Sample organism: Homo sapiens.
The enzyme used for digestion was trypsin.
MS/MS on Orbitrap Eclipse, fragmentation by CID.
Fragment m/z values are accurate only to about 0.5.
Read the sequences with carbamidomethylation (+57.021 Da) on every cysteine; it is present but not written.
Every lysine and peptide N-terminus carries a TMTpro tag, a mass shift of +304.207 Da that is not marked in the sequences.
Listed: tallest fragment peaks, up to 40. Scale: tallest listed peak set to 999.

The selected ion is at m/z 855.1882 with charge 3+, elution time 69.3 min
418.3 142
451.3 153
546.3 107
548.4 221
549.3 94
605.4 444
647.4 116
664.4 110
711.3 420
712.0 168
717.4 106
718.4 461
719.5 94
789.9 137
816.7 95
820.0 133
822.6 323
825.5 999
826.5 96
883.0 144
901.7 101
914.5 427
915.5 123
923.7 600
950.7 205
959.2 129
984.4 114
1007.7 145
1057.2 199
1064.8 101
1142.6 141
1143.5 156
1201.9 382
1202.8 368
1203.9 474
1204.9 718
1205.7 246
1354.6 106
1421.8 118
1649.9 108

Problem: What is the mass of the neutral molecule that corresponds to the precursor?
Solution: Take the m/z, subtract 1.00728, multiply what remains by 3, and you get 2562.543 Da.

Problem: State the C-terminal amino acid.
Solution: Lysine, i.e. K.

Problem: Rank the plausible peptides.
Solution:
1. LQTAPVPMPDLKNVK (confidence 0.99)

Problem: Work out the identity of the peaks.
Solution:
  825.5 y9²⁺
  923.7 y11²⁺
  718.4 b4
  605.4 y5²⁺
  914.5 b6
  711.3 y7²⁺
  950.7 b12²⁺
  1057.2 b14²⁺
  451.3 y1
  1007.7 b13²⁺
  418.3 b1
  1142.6 b8
  959.2 y12²⁺
  915.5 b6 isotope
  1421.8 y7
  647.4 b3
  664.4 y3
  1649.9 y9
  546.3 b2
  1354.6 b10
  816.7 y9-H2O²⁺
  719.5 b4 isotope